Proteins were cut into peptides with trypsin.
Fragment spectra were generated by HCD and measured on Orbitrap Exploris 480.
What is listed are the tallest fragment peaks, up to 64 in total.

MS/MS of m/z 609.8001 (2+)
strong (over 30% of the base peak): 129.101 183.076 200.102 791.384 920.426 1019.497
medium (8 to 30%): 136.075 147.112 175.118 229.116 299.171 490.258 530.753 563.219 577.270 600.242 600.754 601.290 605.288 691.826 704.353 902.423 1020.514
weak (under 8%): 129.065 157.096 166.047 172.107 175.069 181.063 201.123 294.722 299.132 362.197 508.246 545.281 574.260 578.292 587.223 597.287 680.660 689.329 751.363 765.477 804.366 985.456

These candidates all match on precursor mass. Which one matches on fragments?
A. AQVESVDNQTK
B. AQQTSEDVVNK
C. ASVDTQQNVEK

A = AQVESVDNQTK.

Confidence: 0.99
Ion assignments:
  129.101 y1-18
  147.112 y1
  172.107 a2
  183.076 b2-17
  200.102 b2
  201.123 internal VE-28
  229.116 internal VE
  299.171 b3
  490.258 y4
  597.287 b6-17
  601.290 p-17^2
  605.288 y5
  704.353 y6
  791.384 y7
  902.423 y8-18
  920.426 y8
  1019.497 y9